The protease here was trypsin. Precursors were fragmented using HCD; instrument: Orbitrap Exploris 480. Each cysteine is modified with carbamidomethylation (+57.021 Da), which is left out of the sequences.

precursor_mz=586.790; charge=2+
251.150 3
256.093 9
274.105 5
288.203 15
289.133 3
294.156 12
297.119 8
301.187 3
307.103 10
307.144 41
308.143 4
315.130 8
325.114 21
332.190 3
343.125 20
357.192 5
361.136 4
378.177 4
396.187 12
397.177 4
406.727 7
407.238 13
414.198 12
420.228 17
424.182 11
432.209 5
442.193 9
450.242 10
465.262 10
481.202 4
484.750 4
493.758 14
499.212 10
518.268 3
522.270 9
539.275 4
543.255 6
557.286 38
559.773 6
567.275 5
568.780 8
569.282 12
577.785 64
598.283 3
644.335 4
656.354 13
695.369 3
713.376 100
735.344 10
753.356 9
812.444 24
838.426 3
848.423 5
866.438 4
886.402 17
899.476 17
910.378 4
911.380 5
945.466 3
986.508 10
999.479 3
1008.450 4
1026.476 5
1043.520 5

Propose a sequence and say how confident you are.
EGSSVGVHICK
Posterior probability: 0.99

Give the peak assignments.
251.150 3 int(HI)
256.093 9 b3-H2O
274.105 5 b3
288.203 15 ?
289.133 3 y2-H2O
294.156 12 int(GVH)
297.119 8 ?
301.187 3 ?
307.103 10 ?
307.144 41 y2
308.143 4 ?
315.130 8 ?
325.114 21 ?
332.190 3 ?
343.125 20 b4-H2O
357.192 5 y6^2
361.136 4 b4
378.177 4 ?
396.187 12 ?
397.177 4 ?
406.727 7 y7^2
407.238 13 int(GVHI)
414.198 12 ?
420.228 17 y3
424.182 11 ?
432.209 5 ?
442.193 9 b5-H2O
450.242 10 y8^2
465.262 10 ?
481.202 4 ?
484.750 4 y9-H2O^2
493.758 14 y9^2
499.212 10 b6-H2O
518.268 3 ?
522.270 9 y10^2
539.275 4 y4-H2O
543.255 6 ?
557.286 38 y4
559.773 6 ?
567.275 5 ?
568.780 8 ?
569.282 12 ?
577.785 64 prec-H2O^2
598.283 3 b7-H2O
644.335 4 ?
656.354 13 y5
695.369 3 ?
713.376 100 y6
735.344 10 b8-H2O
753.356 9 b8
812.444 24 y7
838.426 3 ?
848.423 5 b9-H2O
866.438 4 b9
886.402 17 ?
899.476 17 y8
910.378 4 ?
911.380 5 ?
945.466 3 ?
986.508 10 y9
999.479 3 ?
1008.450 4 b10-H2O
1026.476 5 b10
1043.520 5 ?

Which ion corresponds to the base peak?
That's y6 at m/z 713.376, in other words the last 6 residues (GVHICK), charge 1+.